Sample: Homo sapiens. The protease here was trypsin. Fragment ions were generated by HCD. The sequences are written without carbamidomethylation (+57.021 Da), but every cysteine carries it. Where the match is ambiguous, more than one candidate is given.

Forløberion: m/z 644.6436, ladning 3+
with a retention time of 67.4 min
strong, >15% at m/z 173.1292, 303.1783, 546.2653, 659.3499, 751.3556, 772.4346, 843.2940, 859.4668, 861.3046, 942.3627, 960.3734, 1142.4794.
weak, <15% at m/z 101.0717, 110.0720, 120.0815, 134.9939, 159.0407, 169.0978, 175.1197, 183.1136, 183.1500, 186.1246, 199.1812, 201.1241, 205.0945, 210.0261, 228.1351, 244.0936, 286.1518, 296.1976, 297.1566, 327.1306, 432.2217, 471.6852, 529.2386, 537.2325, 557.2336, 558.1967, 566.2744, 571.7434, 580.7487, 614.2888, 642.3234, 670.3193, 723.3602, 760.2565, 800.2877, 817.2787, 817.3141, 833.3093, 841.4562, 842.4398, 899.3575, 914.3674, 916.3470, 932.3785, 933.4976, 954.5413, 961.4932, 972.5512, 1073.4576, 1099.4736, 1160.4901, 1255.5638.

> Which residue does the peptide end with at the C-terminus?
Residue: arginine (R).

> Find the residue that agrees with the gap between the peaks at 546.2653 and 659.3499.
A residue mass of 113.0841, that of leucine or isoleucine (L/I), matches the observed gap of 113.0846.

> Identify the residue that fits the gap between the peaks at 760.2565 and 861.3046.
Peak-to-peak difference 101.0481; matches threonine (T), residue mass 101.0477.

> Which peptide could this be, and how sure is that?
[+43.0058]-DDFHSDTVLSILNEQR (firm, 99%)

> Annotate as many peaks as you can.
659.3499,y5
546.2653,y4
859.4668,y7
861.3046,b7
960.3734,b8
942.3627,b8-H2O
1142.4794,b10-H2O
843.2940,b7-H2O
772.4346,y6
303.1783,y2
173.1292,internal TV-CO
972.5512,y8
1073.4576,b9
760.2565,b6
175.1197,y1
432.2217,y3
558.1967,b4
529.2386,y4-NH3
201.1241,internal TV
642.3234,y5-NH3
183.1136,internal TV-H2O
1160.4901,b10
1255.5638,b11-H2O
110.0720,immonium H
842.4398,y7-NH3
120.0815,immonium F
932.3785,a8
101.0717,immonium Q
571.7434,b10-H2O^2
286.1518,y2-NH3
580.7487,b10^2
841.4562,y7-H2O
159.0407,b1
471.6852,b8-H2O^2
954.5413,y8-H2O
537.2325,b9^2
833.3093,a7
228.1351,internal LN
244.0936,internal NE

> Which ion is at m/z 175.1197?
m/z 175.1197: y1, the last residue (R), charge 1+.